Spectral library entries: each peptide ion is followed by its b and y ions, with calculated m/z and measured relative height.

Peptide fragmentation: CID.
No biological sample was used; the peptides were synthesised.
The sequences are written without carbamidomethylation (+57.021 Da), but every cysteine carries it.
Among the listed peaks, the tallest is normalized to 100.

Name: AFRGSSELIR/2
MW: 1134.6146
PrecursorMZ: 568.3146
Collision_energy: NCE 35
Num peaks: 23
175.119 26 y1+
219.113 5 b2+
260.137 1 b5++
288.203 5 y2+
309.184 1 y5++
368.175 2 b7++
375.214 22 b3+
381.211 1 y7++
401.287 67 y3+
424.717 5 b8++
432.235 1 b4+
459.262 13 y8++
481.259 2 b9++
519.267 4 b5+
530.330 6 y4+
606.299 2 b6+
617.362 13 y5+
704.394 15 y6+
735.342 85 b7+
761.415 100 y7+
848.426 64 b8+
917.516 1 y8+
961.510 84 b9+

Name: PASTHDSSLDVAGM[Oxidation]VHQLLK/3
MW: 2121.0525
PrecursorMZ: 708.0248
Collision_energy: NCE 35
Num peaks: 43
247.622 2 b5++
251.173 1 y4++
256.129 3 b3+
260.197 8 y2+
305.135 2 b6++
348.651 5 b7++
357.177 5 b4+
369.237 7 y6++
373.281 6 y3+
471.266 14 y8++
494.236 10 b5+
501.340 19 y4+
506.223 85 b10++
555.757 14 b11++
556.318 41 y10++
591.275 46 b12++
609.263 6 b6+
613.832 16 y11++
638.398 23 y5+
693.304 17 b14++
696.295 100 b7+
737.467 18 y6+
742.838 8 b15++
757.406 12 y14++
783.327 10 b8+
811.367 23 b16++
814.919 15 y15++
875.397 19 b17++
883.449 25 y16++
884.502 16 y7+
896.411 10 b9+
933.973 17 y17++
941.524 31 y8+
977.489 25 y18++
988.481 59 b19++
1011.438 23 b10+
1012.561 24 y9+
1110.506 12 b11+
1111.629 7 y10+
1181.543 8 b12+
1226.656 4 y11+
1238.565 3 b13+
1513.804 2 y14+

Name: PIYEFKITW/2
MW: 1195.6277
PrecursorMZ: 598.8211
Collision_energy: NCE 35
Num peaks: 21
205.097 8 y1+
211.144 18 b2+
274.166 1 y4++
306.145 18 y2+
374.207 8 b3+
412.221 1 y6++
419.229 2 y3+
446.252 1 b7++
493.753 2 y7++
496.776 9 b8++
503.250 16 b4+
547.324 8 y4+
550.295 2 y8++
650.318 7 b5+
694.392 23 y5+
778.413 7 b6+
823.435 16 y6+
891.497 27 b7+
986.498 100 y7+
992.545 30 b8+
1099.582 5 y8+